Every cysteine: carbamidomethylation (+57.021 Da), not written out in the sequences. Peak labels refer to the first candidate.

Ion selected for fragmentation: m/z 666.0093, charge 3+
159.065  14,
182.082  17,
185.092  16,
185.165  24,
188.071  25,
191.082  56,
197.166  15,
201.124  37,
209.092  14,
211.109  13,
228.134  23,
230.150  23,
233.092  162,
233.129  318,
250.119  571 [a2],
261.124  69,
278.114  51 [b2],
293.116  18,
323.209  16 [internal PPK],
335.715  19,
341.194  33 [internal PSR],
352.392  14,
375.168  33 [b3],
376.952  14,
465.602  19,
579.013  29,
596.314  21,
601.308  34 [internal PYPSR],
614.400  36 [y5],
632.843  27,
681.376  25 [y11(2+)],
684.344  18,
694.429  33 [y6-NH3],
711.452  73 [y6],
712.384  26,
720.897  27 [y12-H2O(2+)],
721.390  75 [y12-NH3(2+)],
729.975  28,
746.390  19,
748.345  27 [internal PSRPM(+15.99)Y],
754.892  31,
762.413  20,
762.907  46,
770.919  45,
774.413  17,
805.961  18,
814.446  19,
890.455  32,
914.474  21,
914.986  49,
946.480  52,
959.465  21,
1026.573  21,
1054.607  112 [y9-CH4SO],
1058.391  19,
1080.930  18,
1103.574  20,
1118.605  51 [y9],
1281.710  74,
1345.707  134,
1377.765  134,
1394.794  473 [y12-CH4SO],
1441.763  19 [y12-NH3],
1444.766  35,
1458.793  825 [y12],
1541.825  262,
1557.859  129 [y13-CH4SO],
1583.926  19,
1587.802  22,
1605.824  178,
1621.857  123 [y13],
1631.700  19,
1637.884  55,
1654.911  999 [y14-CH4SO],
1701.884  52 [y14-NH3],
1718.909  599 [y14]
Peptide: NYPYPSRPM(+15.99)YPPKTRL [high, 90%]
Monoisotopic mass: 1995.0037 Da
Share of listed intensity explained: 64%
Measured neutral mass: 1995.006 Da
Cleavage: one end was not made by the enzyme
Order not fixed by the main ion series: N1-Y2, S6-R7, P8-Y10, P12-L16

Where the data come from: The biological material was derived from Caenorhabditis elegans. Sample details: strain: syp-4::ha(ie29); gfp::cosa-1(meIs8); genotype: HA-tagged SYP-4, GFP-tagged COSA-1; material: meiotic nuclei from germline; time: young adult (48 hours after L1); medium: peptone-enriched nematode growth medium with E. coli OP50; treatment: bait: anti-HA antibody (SYP-4::HA); extract: anti-HA immunoprecipitation, in-gel digestion. Enzyme used for proteolysis: chymotrypsin.